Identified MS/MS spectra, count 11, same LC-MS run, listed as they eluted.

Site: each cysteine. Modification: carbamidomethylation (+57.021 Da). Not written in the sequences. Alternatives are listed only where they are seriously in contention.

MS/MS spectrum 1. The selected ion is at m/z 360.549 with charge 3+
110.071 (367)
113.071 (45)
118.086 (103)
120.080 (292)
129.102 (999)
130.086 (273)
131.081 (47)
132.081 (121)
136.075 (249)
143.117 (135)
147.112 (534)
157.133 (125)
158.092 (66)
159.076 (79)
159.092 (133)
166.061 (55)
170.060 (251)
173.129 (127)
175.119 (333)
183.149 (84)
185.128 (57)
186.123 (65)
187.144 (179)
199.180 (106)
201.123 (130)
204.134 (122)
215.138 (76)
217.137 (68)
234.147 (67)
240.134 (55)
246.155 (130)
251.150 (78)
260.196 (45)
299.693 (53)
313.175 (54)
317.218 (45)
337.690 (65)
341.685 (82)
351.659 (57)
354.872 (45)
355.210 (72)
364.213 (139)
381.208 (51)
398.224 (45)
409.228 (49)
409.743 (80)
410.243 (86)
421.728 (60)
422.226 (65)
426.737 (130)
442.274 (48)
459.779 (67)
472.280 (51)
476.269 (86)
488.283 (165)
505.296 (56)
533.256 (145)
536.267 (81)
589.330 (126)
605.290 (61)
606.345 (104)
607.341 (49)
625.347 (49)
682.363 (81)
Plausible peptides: {"KVGLGHGNLGK": 0.99}
Modifications: none
Matched intensity: 40%
Precursor neutral mass: 1078.625 Da
Marked peaks: y1+ 147.112, y2+ 204.134, y3+ 317.218, y5+ 488.283, y6+ 625.347, y6++ 313.175, y7+ 682.363, y7++ 341.685, y8++ 398.224, y9++ 426.737, y10++ 476.269, y1-H2O+ 129.102, y1-NH3+ 130.086, y2-H2O+ 186.123, precursor-NH3+++ 354.872, immonium H 110.071

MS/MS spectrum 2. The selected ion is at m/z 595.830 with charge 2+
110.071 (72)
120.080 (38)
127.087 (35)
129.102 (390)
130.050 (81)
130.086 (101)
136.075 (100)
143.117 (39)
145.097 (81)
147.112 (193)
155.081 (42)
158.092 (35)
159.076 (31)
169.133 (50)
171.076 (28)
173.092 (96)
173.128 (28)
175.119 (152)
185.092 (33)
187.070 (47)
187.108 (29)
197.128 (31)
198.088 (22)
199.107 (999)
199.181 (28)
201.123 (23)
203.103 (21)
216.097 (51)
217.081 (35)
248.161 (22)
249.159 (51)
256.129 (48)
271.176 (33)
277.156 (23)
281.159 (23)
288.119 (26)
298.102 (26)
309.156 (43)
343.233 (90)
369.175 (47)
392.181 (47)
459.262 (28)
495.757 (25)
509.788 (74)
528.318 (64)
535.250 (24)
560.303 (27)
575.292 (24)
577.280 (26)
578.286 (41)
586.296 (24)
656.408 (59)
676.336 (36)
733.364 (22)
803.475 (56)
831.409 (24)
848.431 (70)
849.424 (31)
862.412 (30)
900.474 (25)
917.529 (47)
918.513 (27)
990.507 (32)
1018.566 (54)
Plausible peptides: {"ATTNFKGQPVK": 0.99}
Modifications: none
Matched intensity: 35%
Precursor neutral mass: 1189.645 Da
Marked peaks: y1+ 147.112, y3+ 343.233, y5+ 528.318, y6+ 656.408, y7+ 803.475, y8++ 459.262, y9+ 1018.566, y9++ 509.788, b2+ 173.092, b5+ 535.250, b8+ 848.431, y1-H2O+ 129.102, y1-NH3+ 130.086, b2-H2O+ 155.081, b3-H2O+ 256.129, a2+ 145.097, immonium F 120.080

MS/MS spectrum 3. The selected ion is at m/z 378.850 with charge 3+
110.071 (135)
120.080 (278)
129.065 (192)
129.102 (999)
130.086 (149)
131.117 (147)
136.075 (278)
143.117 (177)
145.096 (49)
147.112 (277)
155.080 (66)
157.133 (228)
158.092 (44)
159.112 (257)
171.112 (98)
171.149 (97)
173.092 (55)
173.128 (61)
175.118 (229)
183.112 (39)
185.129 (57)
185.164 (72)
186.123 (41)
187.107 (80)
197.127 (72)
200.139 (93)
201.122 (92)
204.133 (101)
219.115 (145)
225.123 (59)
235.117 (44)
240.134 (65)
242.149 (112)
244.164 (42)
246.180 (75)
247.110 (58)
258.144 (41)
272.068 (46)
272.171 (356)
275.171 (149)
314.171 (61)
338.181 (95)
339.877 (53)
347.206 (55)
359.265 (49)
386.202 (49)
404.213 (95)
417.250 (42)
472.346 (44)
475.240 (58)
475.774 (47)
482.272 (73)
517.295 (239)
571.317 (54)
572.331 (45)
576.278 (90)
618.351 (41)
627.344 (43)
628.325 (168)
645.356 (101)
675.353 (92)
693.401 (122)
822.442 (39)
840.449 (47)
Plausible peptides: {"ECAVVTHYR": 0.90}
Modifications: only the fixed ones
Matched intensity: 14%
Precursor neutral mass: 1133.528 Da
Marked peaks: y1+ 175.118, y2+ 338.181, y3+ 475.240, y4+ 576.278, y5+ 675.353, y1-NH3+ 158.092, b2-H2O+ 272.068, immonium H 110.071, immonium Y 136.075

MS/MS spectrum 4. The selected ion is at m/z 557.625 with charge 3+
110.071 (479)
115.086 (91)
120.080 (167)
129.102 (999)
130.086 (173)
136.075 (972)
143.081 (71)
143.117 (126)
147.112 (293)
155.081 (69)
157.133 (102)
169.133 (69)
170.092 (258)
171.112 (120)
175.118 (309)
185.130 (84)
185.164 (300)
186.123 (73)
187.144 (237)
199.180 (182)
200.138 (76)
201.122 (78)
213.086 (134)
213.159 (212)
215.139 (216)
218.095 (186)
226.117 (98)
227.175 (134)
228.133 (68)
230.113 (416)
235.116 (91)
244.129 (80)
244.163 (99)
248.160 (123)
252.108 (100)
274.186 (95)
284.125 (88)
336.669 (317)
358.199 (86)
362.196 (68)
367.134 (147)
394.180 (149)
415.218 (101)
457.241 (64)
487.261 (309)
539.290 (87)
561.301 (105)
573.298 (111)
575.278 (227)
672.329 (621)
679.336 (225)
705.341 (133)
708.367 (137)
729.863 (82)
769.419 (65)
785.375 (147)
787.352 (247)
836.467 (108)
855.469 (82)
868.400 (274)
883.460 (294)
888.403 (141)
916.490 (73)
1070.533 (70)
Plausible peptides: {"VLTPDAGTSDKVPTNR": 0.90}
Modifications: none
Matched intensity: 14%
Precursor neutral mass: 1669.853 Da
Marked peaks: y1+ 175.118, y4+ 487.261, y8+ 916.490, y11++ 573.298, y13++ 679.336, y14++ 729.863, b2+ 213.159, a2+ 185.164

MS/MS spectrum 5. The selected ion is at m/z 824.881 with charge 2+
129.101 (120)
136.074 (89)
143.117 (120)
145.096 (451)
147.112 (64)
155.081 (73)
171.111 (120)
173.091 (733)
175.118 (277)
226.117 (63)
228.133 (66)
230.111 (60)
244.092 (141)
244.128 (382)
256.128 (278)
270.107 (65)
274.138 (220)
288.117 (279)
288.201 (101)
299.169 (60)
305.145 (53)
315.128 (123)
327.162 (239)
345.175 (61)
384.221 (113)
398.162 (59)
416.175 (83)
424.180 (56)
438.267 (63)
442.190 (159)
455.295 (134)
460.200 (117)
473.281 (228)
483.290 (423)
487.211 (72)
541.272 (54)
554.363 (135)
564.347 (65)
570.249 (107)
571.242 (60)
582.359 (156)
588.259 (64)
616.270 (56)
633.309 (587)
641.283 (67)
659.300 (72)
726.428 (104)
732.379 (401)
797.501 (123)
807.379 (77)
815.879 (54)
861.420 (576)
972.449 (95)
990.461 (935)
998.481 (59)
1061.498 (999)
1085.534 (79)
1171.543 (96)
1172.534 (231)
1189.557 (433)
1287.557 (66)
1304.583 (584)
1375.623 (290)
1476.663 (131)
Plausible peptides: {"TATADQAEEVCGQIR": 0.99}
Modifications: only the fixed ones
Matched intensity: 79%
Precursor neutral mass: 1647.747 Da
Marked peaks: y1+ 175.118, y2+ 288.201, y4+ 473.281, y5+ 633.309, y6+ 732.379, y7+ 861.420, y8+ 990.461, y9+ 1061.498, y10+ 1189.557, y11+ 1304.583, y12+ 1375.623, y13+ 1476.663, b2+ 173.091, b3+ 274.138, b4+ 345.175, b5+ 460.200, b6+ 588.259, b7+ 659.300, y8-H2O+ 972.449, y10-H2O+ 1171.543, y10-NH3+ 1172.534, y11-NH3+ 1287.557, b2-H2O+ 155.081, b3-H2O+ 256.128, b4-H2O+ 327.162, b5-H2O+ 442.190, b6-H2O+ 570.249, b7-H2O+ 641.283, a2+ 145.096, precursor-H2O++ 815.879, internal ATA-H2O 226.117, internal DQ 244.092, internal ATA 244.128, internal TAD-H2O 270.107, internal TAD 288.117, internal GQI 299.169, internal ADQ 315.128, internal TADQ 416.175

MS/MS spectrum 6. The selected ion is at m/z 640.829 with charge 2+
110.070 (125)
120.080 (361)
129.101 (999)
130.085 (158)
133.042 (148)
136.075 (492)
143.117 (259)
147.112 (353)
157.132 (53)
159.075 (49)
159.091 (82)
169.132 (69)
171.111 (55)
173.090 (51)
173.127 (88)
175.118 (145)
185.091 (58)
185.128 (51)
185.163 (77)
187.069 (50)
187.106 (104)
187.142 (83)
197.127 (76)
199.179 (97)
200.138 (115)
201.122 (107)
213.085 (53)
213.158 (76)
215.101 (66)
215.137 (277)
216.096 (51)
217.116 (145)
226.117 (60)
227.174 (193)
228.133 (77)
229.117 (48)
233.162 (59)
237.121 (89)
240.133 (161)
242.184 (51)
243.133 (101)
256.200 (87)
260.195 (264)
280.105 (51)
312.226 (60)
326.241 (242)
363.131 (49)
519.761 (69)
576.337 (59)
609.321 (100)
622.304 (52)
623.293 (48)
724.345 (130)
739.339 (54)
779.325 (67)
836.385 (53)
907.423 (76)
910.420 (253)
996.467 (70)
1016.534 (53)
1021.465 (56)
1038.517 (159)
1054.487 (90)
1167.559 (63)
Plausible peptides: {"IEKWDYADLK": 0.99}
Modifications: none
Matched intensity: 44%
Precursor neutral mass: 1279.643 Da
Marked peaks: y1+ 147.112, y2+ 260.195, y5+ 609.321, y6+ 724.345, y7+ 910.420, y8+ 1038.517, y8++ 519.761, y9+ 1167.559, b2+ 243.133, y1-H2O+ 129.101, y1-NH3+ 130.085, y2-H2O+ 242.184, a2+ 215.137, immonium Y 136.075, immonium W 159.091

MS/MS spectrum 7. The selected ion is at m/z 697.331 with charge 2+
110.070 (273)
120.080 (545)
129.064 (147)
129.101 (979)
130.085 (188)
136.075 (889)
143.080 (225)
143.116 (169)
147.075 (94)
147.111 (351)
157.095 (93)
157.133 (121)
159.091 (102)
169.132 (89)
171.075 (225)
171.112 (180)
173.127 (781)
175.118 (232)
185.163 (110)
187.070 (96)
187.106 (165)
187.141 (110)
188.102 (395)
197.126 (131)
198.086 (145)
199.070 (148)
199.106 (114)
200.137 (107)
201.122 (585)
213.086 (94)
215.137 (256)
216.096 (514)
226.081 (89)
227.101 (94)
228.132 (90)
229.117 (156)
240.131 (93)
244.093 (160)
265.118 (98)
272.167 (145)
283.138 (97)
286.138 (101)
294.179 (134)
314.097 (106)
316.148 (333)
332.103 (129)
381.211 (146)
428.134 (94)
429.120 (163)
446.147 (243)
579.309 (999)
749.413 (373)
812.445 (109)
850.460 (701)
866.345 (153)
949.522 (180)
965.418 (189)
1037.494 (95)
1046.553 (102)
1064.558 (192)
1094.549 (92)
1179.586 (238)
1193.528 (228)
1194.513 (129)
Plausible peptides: {"TVDIVDEM(+15.99)GEAAK": 0.90}
Modifications: oxidation on M8
Matched intensity: 26%
Precursor neutral mass: 1392.647 Da
Marked peaks: y1+ 147.111, y8+ 866.345, y9+ 965.418, y11+ 1193.528, b2+ 201.122, b3+ 316.148, y1-H2O+ 129.101, y1-NH3+ 130.085, y2-H2O+ 200.137, a2+ 173.127

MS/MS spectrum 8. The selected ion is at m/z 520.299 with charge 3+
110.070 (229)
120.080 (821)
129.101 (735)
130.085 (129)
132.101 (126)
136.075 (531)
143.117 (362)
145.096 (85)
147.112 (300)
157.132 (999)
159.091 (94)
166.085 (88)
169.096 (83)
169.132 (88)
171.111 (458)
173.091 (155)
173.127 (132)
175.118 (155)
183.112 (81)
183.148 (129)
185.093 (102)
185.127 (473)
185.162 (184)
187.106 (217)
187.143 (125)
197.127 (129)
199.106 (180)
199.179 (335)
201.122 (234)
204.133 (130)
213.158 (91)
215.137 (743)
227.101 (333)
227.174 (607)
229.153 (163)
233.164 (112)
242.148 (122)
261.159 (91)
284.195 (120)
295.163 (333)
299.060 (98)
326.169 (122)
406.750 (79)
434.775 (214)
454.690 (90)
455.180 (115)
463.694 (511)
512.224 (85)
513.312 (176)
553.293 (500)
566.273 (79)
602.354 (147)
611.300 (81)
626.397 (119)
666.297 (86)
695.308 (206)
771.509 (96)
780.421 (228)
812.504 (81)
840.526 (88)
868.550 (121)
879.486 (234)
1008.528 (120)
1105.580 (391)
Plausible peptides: {"AIVAVPEVGEVYKGK": 0.99}
Modifications: none
Matched intensity: 36%
Precursor neutral mass: 1557.875 Da
Marked peaks: y1+ 147.112, y2+ 204.133, y7+ 780.421, y8+ 879.486, y9+ 1008.528, y10+ 1105.580, y10++ 553.293, b2+ 185.127, b3+ 284.195, y1-H2O+ 129.101, y1-NH3+ 130.085, y2-NH3+ 187.106, a2+ 157.132, internal VPE 326.169, internal PEVGEV 611.300, immonium Y 136.075

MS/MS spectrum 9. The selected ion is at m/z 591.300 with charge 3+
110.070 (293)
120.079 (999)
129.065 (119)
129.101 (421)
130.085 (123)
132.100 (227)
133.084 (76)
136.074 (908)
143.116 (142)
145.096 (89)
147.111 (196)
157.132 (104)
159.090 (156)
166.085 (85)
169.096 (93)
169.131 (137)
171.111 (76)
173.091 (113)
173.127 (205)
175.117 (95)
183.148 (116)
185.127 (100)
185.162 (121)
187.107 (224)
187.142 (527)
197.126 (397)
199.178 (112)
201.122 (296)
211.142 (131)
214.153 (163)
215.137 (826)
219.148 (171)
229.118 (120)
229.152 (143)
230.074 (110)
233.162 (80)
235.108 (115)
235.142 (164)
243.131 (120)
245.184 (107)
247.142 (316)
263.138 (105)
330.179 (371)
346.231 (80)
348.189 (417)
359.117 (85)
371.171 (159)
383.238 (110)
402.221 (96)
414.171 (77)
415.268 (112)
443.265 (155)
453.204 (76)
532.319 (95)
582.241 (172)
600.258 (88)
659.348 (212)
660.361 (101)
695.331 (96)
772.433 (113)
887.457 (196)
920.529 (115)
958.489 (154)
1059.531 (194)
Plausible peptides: {"QINDEITADIFEHVK": 0.99}
Modifications: none
Matched intensity: 34%
Precursor neutral mass: 1770.878 Da
Marked peaks: y1+ 147.111, y3+ 383.238, y5+ 659.348, y5++ 330.179, y6+ 772.433, y7+ 887.457, y8+ 958.489, y9+ 1059.531, b5+ 600.258, y1-H2O+ 129.101, y1-NH3+ 130.085, y2-NH3+ 229.152, b4-H2O+ 453.204, b5-H2O+ 582.241, b6-H2O+ 695.331, a2+ 214.153, internal NDE 359.117, immonium H 110.070, immonium F 120.079

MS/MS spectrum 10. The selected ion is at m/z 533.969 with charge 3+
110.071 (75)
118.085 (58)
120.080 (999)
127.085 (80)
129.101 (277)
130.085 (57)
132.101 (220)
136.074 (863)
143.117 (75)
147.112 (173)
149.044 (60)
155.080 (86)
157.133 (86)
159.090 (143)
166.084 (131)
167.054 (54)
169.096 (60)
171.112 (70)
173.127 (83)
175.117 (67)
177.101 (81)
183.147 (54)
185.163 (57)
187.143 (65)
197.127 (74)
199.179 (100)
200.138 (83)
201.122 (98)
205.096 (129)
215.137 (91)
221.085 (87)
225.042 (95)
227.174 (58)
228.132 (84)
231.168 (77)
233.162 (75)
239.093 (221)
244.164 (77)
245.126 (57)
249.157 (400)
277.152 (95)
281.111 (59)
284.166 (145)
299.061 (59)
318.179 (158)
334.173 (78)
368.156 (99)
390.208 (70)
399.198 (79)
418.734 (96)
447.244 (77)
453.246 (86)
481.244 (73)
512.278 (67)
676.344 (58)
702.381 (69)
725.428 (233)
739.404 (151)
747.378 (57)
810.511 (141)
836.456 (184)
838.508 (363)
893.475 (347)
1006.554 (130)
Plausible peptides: {"LYGFILGPGGLIDHK": 0.99}
Modifications: none
Matched intensity: 63%
Precursor neutral mass: 1598.885 Da
Marked peaks: y1+ 147.112, y2+ 284.166, y3+ 399.198, y4+ 512.278, y7+ 739.404, y8+ 836.456, y8++ 418.734, y9+ 893.475, y9++ 447.244, y10+ 1006.554, b2+ 277.152, b3+ 334.173, b4+ 481.244, y1-H2O+ 129.101, y1-NH3+ 130.085, a2+ 249.157, a4+ 453.246, internal GP-CO 127.085, internal LG-CO 143.117, internal GP 155.080, internal LG 171.112, internal GF-CO 177.101, internal IL-CO 199.179, internal GF 205.096, internal IL 227.174, internal GGL 228.132, internal GFI 318.179, internal YGF 368.156, immonium H 110.071, immonium F 120.080, immonium Y 136.074

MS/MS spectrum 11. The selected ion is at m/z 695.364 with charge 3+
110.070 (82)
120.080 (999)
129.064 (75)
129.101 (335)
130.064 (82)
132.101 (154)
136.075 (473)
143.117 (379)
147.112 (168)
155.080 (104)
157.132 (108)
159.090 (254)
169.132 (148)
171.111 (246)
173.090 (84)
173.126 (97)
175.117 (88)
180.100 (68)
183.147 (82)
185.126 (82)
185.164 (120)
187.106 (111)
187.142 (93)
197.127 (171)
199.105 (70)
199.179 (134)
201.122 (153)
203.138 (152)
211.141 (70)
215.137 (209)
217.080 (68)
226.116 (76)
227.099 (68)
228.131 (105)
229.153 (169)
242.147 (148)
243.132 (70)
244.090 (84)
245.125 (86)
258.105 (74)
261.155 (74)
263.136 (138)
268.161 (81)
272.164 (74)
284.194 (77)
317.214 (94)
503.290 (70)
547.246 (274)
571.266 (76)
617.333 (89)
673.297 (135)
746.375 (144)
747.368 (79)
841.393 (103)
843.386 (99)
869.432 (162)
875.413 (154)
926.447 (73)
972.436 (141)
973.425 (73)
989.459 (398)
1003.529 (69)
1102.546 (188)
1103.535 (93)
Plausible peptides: {"GILQAEGAEIINEENWGLK": 0.99}
Modifications: none
Matched intensity: 32%
Precursor neutral mass: 2083.070 Da
Marked peaks: y1+ 147.112, y3+ 317.214, y4+ 503.290, y5+ 617.333, y6+ 746.375, y7+ 875.413, y8+ 989.459, y9+ 1102.546, b2+ 171.111, b3+ 284.194, b9+ 869.432, y1-H2O+ 129.101, y8-NH3+ 972.436, a2+ 143.117, internal AEG 258.105, immonium W 159.090

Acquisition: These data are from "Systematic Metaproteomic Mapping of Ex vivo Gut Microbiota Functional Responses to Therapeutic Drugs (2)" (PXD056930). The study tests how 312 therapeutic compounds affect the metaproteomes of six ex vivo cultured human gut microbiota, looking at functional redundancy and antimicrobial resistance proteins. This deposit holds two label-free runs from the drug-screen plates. Sample details: organism: human gut metagenome; material: feces (ex vivo cultured gut microbiota). Protease: trypsin. Instrument = Orbitrap Exploris 480; fragmentation = HCD.